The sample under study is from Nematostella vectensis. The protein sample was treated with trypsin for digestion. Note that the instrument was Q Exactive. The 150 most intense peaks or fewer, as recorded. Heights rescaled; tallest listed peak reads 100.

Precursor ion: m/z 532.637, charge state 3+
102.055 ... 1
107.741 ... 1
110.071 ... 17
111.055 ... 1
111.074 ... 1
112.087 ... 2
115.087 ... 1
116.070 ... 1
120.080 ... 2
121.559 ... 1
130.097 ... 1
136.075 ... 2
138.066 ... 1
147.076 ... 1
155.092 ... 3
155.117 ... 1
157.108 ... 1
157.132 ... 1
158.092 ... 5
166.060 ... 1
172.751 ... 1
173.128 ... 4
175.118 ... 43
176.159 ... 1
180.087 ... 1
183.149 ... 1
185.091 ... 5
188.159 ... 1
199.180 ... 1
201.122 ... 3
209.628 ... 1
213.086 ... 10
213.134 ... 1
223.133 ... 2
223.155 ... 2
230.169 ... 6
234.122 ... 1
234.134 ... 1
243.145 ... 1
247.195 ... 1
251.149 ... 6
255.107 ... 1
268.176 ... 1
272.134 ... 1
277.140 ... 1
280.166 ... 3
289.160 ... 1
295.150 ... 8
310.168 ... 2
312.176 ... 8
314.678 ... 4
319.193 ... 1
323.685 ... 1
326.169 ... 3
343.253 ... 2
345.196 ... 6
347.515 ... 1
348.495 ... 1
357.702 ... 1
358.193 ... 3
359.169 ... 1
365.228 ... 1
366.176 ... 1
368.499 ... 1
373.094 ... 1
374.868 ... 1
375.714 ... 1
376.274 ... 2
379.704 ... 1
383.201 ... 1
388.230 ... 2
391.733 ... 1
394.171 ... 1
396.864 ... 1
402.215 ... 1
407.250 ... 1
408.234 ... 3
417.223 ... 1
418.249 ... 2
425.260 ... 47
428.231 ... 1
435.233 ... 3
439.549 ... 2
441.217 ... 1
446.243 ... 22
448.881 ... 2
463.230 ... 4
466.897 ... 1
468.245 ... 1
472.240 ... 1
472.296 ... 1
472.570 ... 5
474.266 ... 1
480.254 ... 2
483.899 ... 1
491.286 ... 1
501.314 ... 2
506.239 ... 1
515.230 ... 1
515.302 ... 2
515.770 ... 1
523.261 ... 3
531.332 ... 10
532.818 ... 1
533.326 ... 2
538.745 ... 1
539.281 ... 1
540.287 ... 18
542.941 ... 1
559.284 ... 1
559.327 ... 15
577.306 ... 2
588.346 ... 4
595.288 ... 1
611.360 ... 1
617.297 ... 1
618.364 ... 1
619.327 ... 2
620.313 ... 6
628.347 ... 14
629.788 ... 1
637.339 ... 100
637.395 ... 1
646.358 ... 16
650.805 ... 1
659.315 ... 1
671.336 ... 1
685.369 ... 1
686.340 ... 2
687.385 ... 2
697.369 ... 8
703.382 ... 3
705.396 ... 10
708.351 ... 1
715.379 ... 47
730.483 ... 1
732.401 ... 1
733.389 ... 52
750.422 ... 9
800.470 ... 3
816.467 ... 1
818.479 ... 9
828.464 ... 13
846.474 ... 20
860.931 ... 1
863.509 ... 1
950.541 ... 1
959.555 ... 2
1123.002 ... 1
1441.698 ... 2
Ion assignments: 175.118 (y1); 312.176 (y2); 425.260 (y3); 213.134 (y3^2); 540.287 (y4); 637.339 (y5); 750.422 (y6); 375.714 (y6^2); 863.509 (y7); 950.541 (y8); 345.196 (b1); 446.243 (b2); 559.327 (b3); 646.358 (b4); 733.389 (b5); 846.474 (b6); 959.555 (b7); 157.108 (y1-H2O); 158.092 (y1-NH3); 295.150 (y2-NH3); 407.250 (y3-H2O); 408.234 (y3-NH3); 523.261 (y4-NH3); 619.327 (y5-H2O); 620.313 (y5-NH3); 310.168 (y5-H2O^2); 428.231 (b2-H2O); 628.347 (b4-H2O); 715.379 (b5-H2O); 828.464 (b6-H2O); 418.249 (a2); 618.364 (a4); 705.396 (a5); 818.479 (a6); 173.128 (int. LS-CO); 185.091 (int. PD-CO); 201.122 (int. LS); 213.086 (int. PD); 223.155 (int. LH-CO); 251.149 (int. LH); 326.169 (int. LPD); 366.176 (int. DLH); 463.230 (int. PDLH); 110.071 (imm. H); 112.087 (imm. R-NH3); 230.169 (whole tag); 111.074 (imm. H+i)
Matches:
#1 (+229.16)-DTLSSLLPDLHR 99%
Mods: a TMT 6/10/11-plex tag on the N-terminus
Formula: C67[13C]4H119N18[15N]O22
Theoretical neutral mass: 1594.8882 Da
Share of listed intensity explained: 79%
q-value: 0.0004
From protein: UDENN domain-containing protein (NEMVEDRAFT_v1g200924, A7RR92)
Protein's organism: Nematostella vectensis